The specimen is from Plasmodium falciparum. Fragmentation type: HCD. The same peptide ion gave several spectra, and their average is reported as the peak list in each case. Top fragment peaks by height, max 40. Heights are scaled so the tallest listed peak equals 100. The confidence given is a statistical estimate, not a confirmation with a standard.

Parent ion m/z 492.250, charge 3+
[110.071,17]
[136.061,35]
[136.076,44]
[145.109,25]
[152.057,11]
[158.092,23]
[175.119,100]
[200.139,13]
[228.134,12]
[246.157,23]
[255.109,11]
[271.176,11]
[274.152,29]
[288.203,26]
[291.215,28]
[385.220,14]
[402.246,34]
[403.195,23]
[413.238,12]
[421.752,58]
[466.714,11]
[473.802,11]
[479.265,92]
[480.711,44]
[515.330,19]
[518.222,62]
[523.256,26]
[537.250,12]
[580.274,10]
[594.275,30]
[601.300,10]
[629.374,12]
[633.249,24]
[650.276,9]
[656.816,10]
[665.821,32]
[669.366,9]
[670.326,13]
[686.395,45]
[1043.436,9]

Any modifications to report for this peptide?
Yes. Reportable: an iTRAQ 4-plex tag on the N-terminus.

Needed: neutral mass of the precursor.
1473.728 Da, from (m/z − 1.00728) × 3.

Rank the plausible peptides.
(itraq4)-EEDDRGNINIR [0.99]

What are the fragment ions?
175.119 [y1], 288.203 [y2], 402.246 [y3], 515.330 [y4], 629.374 [y5], 686.395 [y6], 421.752 [y7²⁺], 479.265 [y8²⁺], 601.300 [y10²⁺], 274.152 [b1], 403.195 [b2], 518.222 [b3], 633.249 [b4], 480.711 [b7²⁺], 537.250 [b8²⁺], 594.275 [b9²⁺], 158.092 [y1-NH3], 271.176 [y2-NH3], 385.220 [y3-NH3], 669.366 [y6-NH3], 413.238 [y7-NH3²⁺], 246.157 [a1], 200.139 [int NI-CO], 228.134 [int NI], 145.109 [tag ion]

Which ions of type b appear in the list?
b1, b2, b3, b4, b7, b8 and b9.

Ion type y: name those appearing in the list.
y1, y2, y3, y4, y5, y6, y7, y8 and y10.

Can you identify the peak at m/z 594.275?
The ion at m/z 594.275 is b9²⁺, corresponding to the first 9 residues (EEDDRGNIN), charge 2+.